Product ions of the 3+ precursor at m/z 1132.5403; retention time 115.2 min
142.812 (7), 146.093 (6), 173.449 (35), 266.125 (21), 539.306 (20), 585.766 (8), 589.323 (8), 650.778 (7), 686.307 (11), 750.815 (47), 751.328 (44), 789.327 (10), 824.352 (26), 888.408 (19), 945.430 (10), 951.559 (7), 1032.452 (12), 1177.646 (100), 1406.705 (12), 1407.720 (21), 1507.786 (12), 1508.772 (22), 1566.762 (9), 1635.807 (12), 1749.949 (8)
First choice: HQC[+57.0215]SYLVGSHMAEFLQTGGDPEWLLGLH[+57.0215]R, 70%
Annotation: 266.125 = b2; 539.306 = y4; 589.323 = y9²⁺; 650.778 = b11²⁺; 686.307 = b12²⁺; 750.815 = b13²⁺; 789.327 = b6; 824.352 = b14²⁺; 888.408 = b7; 945.430 = b8; 951.559 = y7; 1032.452 = b9; 1177.646 = y9; 1406.705 = y12; 1507.786 = y13; 1635.807 = y14

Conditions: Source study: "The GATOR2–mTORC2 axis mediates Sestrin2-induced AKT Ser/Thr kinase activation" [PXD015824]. The sample was obtained from Homo sapiens. Sample conditions: strain: HepG2; material: cell lysate; extract: anti-Flag pull-down; time: 24 h after adenovirus. Enzyme used for proteolysis: trypsin. Instrument: Orbitrap Fusion (fragmentation by HCD).